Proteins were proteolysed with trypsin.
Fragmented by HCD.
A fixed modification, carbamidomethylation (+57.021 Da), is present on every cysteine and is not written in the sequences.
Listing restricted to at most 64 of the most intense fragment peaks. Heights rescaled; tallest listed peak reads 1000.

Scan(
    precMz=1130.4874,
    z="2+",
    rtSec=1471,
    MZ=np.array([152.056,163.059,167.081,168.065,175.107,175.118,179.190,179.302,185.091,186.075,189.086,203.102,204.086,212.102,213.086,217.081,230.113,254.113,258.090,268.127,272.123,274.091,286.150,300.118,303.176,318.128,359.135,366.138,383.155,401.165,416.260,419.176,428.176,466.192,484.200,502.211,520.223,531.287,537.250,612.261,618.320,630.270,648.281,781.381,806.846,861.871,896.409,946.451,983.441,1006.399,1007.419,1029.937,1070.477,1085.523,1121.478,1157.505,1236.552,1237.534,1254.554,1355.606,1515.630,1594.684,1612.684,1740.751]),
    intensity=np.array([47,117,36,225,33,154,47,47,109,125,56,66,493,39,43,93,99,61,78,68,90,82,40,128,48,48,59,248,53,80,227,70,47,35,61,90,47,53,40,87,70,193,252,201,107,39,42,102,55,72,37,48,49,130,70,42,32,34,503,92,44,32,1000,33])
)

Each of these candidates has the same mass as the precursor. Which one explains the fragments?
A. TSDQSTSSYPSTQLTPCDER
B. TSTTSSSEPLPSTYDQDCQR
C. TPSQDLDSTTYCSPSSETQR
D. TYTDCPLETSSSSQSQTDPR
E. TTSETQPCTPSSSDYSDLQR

Which one? E, TTSETQPCTPSSSDYSDLQR.

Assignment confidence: near certain, 99%
What each peak is: 175.12 (y1); 303.18 (y2); 416.26 (y3); 531.29 (y4); 618.32 (y5); 781.38 (y6); 896.41 (y7); 983.44 (y8); 1070.48 (y9); 1157.51 (y10); 1254.55 (y11); 1355.61 (y12); 1515.63 (y13); 1612.68 (y14); 806.85 (y14(2+)); 1740.75 (y15); 203.10 (b2); 419.18 (b4); 520.22 (b5); 648.28 (b6); 286.15 (y2-NH3); 1236.55 (y11-H2O); 1237.53 (y11-NH3); 1594.68 (y14-H2O); 861.87 (y15-H2O(2+)); 185.09 (b2-H2O); 272.12 (b3-H2O); 401.17 (b4-H2O); 502.21 (b5-H2O); 630.27 (b6-H2O); 175.11 (a2); 1121.48 (prec-H2O(2+)); 189.09 (int TS); 212.10 (int TQ-H2O); 217.08 (int SE); 230.11 (int TQ); 258.09 (int PC); 300.12 (int TSE-H2O); 318.13 (int TSE); 359.14 (int PCT)